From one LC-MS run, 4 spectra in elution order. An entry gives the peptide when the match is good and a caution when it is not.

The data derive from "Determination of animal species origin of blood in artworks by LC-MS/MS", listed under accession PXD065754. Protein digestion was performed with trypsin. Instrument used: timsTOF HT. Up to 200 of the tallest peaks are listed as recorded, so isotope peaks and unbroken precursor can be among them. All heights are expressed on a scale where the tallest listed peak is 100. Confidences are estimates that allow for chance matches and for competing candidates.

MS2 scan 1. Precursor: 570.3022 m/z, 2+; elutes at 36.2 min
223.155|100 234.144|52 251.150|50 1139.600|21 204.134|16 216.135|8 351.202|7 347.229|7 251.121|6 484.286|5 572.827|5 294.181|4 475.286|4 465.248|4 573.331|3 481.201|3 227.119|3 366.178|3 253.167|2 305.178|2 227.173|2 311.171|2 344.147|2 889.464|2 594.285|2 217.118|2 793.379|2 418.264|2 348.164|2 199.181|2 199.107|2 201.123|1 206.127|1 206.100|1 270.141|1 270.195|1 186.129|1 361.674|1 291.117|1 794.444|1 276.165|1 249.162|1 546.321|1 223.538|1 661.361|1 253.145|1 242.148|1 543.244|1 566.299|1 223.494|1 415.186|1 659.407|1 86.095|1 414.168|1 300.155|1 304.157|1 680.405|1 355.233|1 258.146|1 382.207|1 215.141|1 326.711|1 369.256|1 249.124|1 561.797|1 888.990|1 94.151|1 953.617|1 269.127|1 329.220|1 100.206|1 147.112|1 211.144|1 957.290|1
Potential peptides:
* HIDDIAGALSK: 0.99
Annotation: immonium L/I 86.095 | y_1 147.112 | internal-LS 201.123 | y_2-H2O 216.135 | y_2-NH3 217.118 | a_2 223.155 | y_2 234.144 | internal-IAG 242.148 | b_2 251.150 | internal-DIA 300.155 | y_3-H2O 329.220 | y_3 347.229 | b_3-H2O 348.164 | b_7^2 361.674 | b_3 366.178 | y_4 418.264 | y_5 475.286 | b_4 481.201 | y_6 546.321 | p-NH3^2 561.797 | b_5 594.285 | y_7 659.407 | b_8 793.379 | y_9 889.464 | p 1139.600

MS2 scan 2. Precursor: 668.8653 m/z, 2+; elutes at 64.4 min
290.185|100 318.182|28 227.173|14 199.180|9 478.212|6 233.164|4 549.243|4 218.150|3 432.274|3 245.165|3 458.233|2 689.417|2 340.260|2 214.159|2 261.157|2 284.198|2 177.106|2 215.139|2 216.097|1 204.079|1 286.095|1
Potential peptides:
* (cam)-FLC(cam)AVGTVLTAK: 0.75
Annotation: internal-LT 215.139 | y_2 218.150 | a_2 290.185 | b_2 318.182 | y_4 432.274 | b_3 478.212 | b_4 549.243 | y_7 689.417

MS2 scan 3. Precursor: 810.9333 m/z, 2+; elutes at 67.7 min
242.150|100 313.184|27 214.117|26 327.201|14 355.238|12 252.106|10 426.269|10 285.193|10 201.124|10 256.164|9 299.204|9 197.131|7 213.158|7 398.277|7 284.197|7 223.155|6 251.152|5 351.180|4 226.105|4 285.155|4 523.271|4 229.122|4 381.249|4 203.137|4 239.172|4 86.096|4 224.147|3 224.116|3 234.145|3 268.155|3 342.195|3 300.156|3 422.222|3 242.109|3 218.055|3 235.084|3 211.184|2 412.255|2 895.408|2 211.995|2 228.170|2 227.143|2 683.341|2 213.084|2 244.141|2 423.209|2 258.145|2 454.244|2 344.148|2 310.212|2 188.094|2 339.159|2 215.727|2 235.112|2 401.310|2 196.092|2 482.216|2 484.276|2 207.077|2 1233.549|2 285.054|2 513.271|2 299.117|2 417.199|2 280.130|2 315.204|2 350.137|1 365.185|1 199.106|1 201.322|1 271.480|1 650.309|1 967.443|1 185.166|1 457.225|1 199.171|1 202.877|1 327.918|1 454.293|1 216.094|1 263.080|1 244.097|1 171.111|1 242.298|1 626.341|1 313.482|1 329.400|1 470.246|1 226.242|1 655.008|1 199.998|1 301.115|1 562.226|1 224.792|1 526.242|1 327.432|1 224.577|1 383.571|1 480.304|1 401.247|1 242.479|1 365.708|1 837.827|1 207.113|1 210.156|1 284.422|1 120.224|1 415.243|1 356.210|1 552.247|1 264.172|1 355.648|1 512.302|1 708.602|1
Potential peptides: no peptide assigned

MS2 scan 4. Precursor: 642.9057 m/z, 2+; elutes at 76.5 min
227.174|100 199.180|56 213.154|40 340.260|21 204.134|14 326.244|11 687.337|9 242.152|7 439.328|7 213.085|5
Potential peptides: not identified